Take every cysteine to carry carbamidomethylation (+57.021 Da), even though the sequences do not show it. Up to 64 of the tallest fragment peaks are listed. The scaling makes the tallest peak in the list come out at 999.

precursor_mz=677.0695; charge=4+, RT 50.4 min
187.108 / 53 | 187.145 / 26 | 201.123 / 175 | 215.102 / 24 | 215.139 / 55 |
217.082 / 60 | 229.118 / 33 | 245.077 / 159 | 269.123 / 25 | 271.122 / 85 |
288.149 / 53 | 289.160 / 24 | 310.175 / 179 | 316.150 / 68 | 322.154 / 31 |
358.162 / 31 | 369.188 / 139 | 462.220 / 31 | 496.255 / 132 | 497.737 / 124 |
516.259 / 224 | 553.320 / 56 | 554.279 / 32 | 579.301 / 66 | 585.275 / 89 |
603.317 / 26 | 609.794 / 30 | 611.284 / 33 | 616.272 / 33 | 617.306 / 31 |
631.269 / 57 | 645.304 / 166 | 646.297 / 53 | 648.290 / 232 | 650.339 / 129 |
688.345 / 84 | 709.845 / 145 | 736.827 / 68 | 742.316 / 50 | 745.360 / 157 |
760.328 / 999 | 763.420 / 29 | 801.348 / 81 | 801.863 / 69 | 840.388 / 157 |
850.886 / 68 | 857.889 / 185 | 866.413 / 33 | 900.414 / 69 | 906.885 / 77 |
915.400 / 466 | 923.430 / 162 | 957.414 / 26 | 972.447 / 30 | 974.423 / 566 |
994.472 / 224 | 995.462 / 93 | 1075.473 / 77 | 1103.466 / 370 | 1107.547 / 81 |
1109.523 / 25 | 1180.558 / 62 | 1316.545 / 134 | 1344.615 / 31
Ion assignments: y2 310.18; y3 496.26; y4 611.28; y7 840.39; y12^2+ 709.85; y13^2+ 745.36; b2 288.15; b4 516.26; b5 645.30; b6 760.33; b8 974.42; b9 1103.47; b12 1344.62; y10-NH3^2+ 616.27; b2-NH3 271.12; b6-H2O 742.32; a5 617.31; a9 1075.47; int DV-CO 187.11; int VE-CO 201.12; int DV 215.10; int ED-CO 217.08; int VE 229.12; int ED 245.08; int VEE 358.16
Best candidate: MRVEEDVDELAGIHRN[+0.9840]GTADWYK
How sure: 0.95
Error: -2.3 ppm; Matched intensity: 55%; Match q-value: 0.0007; Protein match: Uncharacterized protein (LMXM_30_1670, E9B1W7); Position in protein: 194-216; Organism: Leishmania mexicana; Measured neutral mass: 2704.249 Da

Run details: In terms of species, the sample is from Leishmania mexicana MHOM/GT/2001/U1103. The sample: strain: MHOM/GT/2001/U1103 Cas9 T7; material: flagellar skeletons (axonemes) of promastigotes; genotype: parental (Cas9 T7); extract: detergent- and salt-insoluble flagellar skeleton fraction. Proteolysis: trypsin. Run on Q Exactive, fragmented with HCD.